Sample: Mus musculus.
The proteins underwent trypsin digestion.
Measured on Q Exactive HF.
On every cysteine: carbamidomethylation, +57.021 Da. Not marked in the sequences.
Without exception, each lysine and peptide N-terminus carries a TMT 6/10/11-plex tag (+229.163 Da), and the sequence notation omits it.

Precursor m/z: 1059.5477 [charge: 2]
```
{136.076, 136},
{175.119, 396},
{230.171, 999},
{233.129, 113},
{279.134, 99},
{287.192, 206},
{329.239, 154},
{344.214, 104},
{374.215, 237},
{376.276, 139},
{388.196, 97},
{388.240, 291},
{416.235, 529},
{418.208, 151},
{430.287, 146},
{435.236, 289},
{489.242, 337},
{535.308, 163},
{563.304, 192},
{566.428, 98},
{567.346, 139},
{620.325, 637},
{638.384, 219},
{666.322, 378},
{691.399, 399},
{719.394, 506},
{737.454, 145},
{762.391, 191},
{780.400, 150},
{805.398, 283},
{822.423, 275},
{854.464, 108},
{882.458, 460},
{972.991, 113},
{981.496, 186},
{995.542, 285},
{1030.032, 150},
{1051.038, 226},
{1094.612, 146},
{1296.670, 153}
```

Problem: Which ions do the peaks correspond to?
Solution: [(175.119, "y1"), (435.236, "y3"), (822.423, "y7"), (287.192, "b1"), (416.235, "b2"), (563.304, "b3"), (620.325, "b4"), (719.394, "b5"), (882.458, "b6"), (995.542, "b7"), (1094.612, "b8"), (1296.670, "b10"), (418.208, "y3-NH3"), (805.398, "y7-NH3"), (388.240, "a2"), (535.308, "a3"), (691.399, "a5"), (854.464, "a6"), (1051.038, "precursor-NH3²⁺"), (388.196, "internal GSSR"), (136.076, "imm. Y"), (230.171, "cleaved tag")]

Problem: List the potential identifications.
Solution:
- GEFGVYLVSDGSSRPYR (0.99)

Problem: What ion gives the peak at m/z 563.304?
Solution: For m/z 563.304, the assignment is b3: the first 3 residues (GEF), charge 1+.

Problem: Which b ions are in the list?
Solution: b1, b2, b3, b4, b5, b6, b7, b8 and b10.